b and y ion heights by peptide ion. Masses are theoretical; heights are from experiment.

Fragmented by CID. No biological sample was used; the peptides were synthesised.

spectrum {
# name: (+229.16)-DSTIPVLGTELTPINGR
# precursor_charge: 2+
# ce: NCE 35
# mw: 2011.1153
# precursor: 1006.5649
Peak         Mass         Height       Annotation
1            1366.769     1000         y13
2            646.361      370          b4
3            533.277      300          b3
4            1057.564     190          y10
5            842.482      140          b6
6            1170.648     140          y11
7            556.320      100          y5
8            770.452      100          y7
9            955.566      90           b7
10           432.229      80           b2
11           1667.933     80           y16
12           345.197      70           b1
13           1456.810     70           b12
14           1479.853     60           y14
15           1242.678     50           b10
16           657.368      40           y6
17           743.414      40           b5
18           899.495      40           y8
19           1355.762     40           b11
20           1269.716     30           y12
21           1580.901     30           y15
22           1113.635     20           b9
23           346.183      10           y3
24           459.267      10           y4
25           1012.588     10           b8
26           1838.011     10           b16
}

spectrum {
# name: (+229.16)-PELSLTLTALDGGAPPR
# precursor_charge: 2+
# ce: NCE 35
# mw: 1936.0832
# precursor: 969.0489
Peak         Mass         Height       Annotation
1            554.305      1000         y6
2            1383.793     570          b11
3            456.266      280          b2
4            1168.632     280          y12
5            1368.748     260          y14
6            656.382      220          b4
7            569.350      210          b3
8            870.513      210          b6
9            769.466      190          b5
10           853.453      180          y9
11           1481.832     180          y15
12           1067.584     170          y11
13           1281.716     150          y13
14           1568.873     150          b14
15           1084.645     140          b8
16           954.500      130          y10
17           983.597      100          b7
18           369.224      80           y3
19           669.331      80           y7
20           782.416      80           y8
21           1268.766     80           b10
22           741.420      70           y15(2+)
23           1155.682     60           b9
24           1497.836     60           b13
25           1762.979     50           b16
26           440.262      20           y4
27           497.283      20           y5
28           584.820      20           y12(2+)
29           805.941      20           y16(2+)
30           1440.815     20           b12
31           1610.875     20           y16
32           477.754      10           y10(2+)
33           534.296      10           y11(2+)
34           684.878      10           y14(2+)
}

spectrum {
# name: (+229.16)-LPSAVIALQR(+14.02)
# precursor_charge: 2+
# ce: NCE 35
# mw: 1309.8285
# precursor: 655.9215
Peak         Mass         Height       Annotation
1            343.254      1000         b1
2            968.589      840          y9
3            697.445      160          b5
4            598.376      90           b4
5            881.566      90           b7
6            810.529      70           b6
7            614.398      60           y5
8            501.314      40           y4
9            713.467      40           y6
10           994.650      40           b8
11           1122.708     40           b9
12           189.135      30           y1
13           317.193      30           y2
14           527.339      30           b3
15           784.504      30           y7
16           871.536      30           y8
17           430.277      20           y3
18           440.307      20           b2
19           484.798      20           y9(2+)
}

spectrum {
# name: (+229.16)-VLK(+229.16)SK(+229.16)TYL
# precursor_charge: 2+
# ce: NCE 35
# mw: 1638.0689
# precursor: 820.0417
Peak         Mass         Height       Annotation
1            754.494      1000         b7(2+)
2            672.963      670          b6(2+)
3            622.439      470          b5(2+)
4            1310.845     320          y7
5            799.581      310          b3
6            840.503      300          y5
7            655.926      240          y7(2+)
8            753.471      200          y4
9            1197.761     200          y6
10           599.384      140          y6(2+)
11           329.239      120          b1
12           442.323      90           b2
13           886.613      60           b4
}

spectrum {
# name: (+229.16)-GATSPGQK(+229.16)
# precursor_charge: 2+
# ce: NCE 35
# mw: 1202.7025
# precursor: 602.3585
Peak         Mass         Height       Annotation
1            658.409      1000         y4
2            546.308      600          b4
3            846.488      560          y6
4            358.229      530          b2
5            376.276      450          y1
6            745.441      270          y5
7            459.276      260          b3
8            828.441      260          b7
9            561.356      180          y3
10           917.525      180          y7
11           504.334      140          y2
12           287.192      130          b1
13           700.383      80           b6
14           329.708      20           y4(2+)
15           373.224      20           y5(2+)
16           423.748      20           y6(2+)
}

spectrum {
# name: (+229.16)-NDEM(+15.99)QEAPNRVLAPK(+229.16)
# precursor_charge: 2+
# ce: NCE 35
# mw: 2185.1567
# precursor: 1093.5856
Peak         Mass         Height       Annotation
1            473.328      1000         y2
2            864.469      778          y13(2+)
3            1713.843     778          b13
4            1063.456     667          b7
5            1194.752     667          y9
6            992.419      444          b6
7            544.366      333          y3
8            1123.715     333          y8
9            376.276      222          y1
10           459.240      222          b2
11           857.425      222          b13(2+)
12           1642.806     222          b12
13           588.283      111          b3
14           657.450      111          y4
15           863.377      111          b5
16           912.619      111          y6
17           1323.795     111          y10
18           1598.889     111          y12
19           1727.931     111          y13
}

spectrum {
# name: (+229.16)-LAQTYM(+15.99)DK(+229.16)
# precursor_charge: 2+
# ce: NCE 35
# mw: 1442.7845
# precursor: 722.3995
Peak         Mass         Height       Annotation
1            376.276      1000         y1
2            1068.523     615          b7
3            343.254      231          b1
4            414.291      231          b2
5            542.350      231          b3
6            1101.545     231          y7
7            643.398      154          b4
8            806.461      77           b5
9            902.449      77           y5
10           1030.508     77           y6
}

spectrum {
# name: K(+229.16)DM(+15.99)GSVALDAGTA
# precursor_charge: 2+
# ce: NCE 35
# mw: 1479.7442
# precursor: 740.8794
Peak         Mass         Height       Annotation
1            696.356      1000         b12(2+)
2            617.321      520          b10(2+)
3            645.832      500          b11(2+)
4            1047.571     390          b8
5            863.449      290          b6
6            581.802      220          b9(2+)
7            934.487      210          b7
8            1162.598     200          b9
9            618.309      150          y7
10           547.272      140          y6
11           524.289      110          b8(2+)
12           677.349      110          b4
13           717.378      90           y8
14           434.188      70           y5
15           764.381      70           b5
16           1233.635     70           b10
17           473.292      50           b2
18           620.328      50           b3
19           467.747      40           b7(2+)
20           248.124      30           y3
21           319.161      20           y4
22           1008.467     20           y11
23           1290.656     20           b11
24           432.228      10           b6(2+)
25           804.410      10           y9
26           861.431      10           y10
}

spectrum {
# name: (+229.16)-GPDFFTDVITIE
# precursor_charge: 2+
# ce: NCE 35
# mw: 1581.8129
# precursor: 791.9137
Peak         Mass         Height       Annotation
1            1221.635     1000         b9
2            1108.551     429          b8
3            362.192      286          y3
4            1009.483     286          b7
5            1322.683     286          b10
}

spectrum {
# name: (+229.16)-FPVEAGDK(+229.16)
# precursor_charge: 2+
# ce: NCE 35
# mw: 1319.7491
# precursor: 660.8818
Peak         Mass         Height       Annotation
1            944.525      1000         y7
2            945.488      720          b7
3            377.239      500          b1
4            376.276      480          y1
5            619.361      250          y4
6            702.402      180          b4
7            548.324      130          y3
8            748.404      90           y5
9            573.360      50           b3
10           491.303      40           y2
11           773.440      40           b5
12           847.472      40           y6
13           474.291      30           b2
14           830.461      20           b6
}

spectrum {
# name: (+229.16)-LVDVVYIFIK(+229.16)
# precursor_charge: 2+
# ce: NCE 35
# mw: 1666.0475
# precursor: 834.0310
Peak         Mass         Height       Annotation
1            749.512      1000         y4
2            376.276      720          y1
3            755.486      540          b5
4            557.350      500          b3
5            636.428      300          y3
6            1110.712     280          y7
7            912.576      240          y5
8            918.550      220          b6
9            656.418      200          b4
10           1031.634     200          b7
11           489.360      180          y2
12           1011.644     180          y6
13           1225.739     120          y8
14           1324.808     120          y9
15           343.254      100          b1
16           442.323      100          b2
17           1291.786     100          b9
18           456.791      80           y5(2+)
19           555.860      80           y7(2+)
20           1178.702     80           b8
21           613.373      60           y8(2+)
22           662.908      60           y9(2+)
23           506.326      40           y6(2+)
}

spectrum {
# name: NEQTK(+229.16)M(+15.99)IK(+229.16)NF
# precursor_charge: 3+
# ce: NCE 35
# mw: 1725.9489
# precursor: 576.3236
Peak         Mass         Height       Annotation
1            637.387      1000         y3
2            724.421      1000         b8(2+)
3            489.250      625          b6(2+)
4            545.792      625          b7(2+)
5            742.439      625          y8(2+)
6            678.410      500          y7(2+)
7            627.886      375          y6(2+)
8            897.507      375          y5
9            415.732      250          b5(2+)
10           750.471      250          y4
11           280.129      125          y2
12           372.151      125          b3
13           375.739      125          y4(2+)
14           473.199      125          b4
}